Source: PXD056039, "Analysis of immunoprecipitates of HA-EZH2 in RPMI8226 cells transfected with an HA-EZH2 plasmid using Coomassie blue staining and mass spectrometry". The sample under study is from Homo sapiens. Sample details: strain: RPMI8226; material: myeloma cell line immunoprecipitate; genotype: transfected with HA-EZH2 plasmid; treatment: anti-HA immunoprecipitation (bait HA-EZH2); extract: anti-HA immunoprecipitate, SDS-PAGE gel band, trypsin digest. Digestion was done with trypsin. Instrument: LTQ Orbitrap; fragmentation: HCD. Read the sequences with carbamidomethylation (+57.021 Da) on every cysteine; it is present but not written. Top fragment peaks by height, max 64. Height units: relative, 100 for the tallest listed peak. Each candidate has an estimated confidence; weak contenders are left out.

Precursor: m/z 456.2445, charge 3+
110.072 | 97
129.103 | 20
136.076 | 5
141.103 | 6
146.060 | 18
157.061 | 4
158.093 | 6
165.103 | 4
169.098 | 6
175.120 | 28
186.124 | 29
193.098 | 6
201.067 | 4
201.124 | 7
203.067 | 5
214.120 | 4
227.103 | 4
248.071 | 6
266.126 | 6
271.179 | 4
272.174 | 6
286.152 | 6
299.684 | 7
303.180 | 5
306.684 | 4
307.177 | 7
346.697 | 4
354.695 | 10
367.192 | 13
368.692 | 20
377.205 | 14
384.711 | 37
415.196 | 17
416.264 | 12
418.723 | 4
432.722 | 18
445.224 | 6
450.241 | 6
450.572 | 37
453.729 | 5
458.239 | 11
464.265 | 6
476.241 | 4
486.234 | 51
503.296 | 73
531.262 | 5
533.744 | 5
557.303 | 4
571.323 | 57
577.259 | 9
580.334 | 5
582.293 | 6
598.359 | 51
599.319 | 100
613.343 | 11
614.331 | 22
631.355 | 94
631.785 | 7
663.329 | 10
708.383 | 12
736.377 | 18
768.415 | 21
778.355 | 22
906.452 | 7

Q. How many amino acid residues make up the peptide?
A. Its length is 11 residues.

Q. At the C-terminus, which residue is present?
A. Residue: arginine (R).

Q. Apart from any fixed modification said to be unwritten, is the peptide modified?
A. Nope.

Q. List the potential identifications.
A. {"REEAIHQSQLR": 0.99}

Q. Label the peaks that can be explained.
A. 110.072 (imm(H)), 158.093 (y(1)-NH3), 175.120 (y(1)), 266.126 (internal HQ), 271.179 (y(2)-NH3), 286.152 (b(2)), 307.177 (y(5)-H2O++), 368.692 (b(6)++), 384.711 (y(6)++), 415.196 (b(3)), 416.264 (y(3)), 432.722 (b(7)++), 450.241 (precursor-H2O+++), 450.572 (precursor-NH3+++), 458.239 (a(4)), 476.241 (b(8)++), 486.234 (b(4)), 503.296 (y(4)), 531.262 (b(9)-H2O++), 571.323 (a(5)), 582.293 (b(5)-NH3), 599.319 (b(5)), 613.343 (y(5)-H2O), 614.331 (y(5)-NH3), 631.355 (y(5)), 708.383 (a(6)), 736.377 (b(6)), 768.415 (y(6))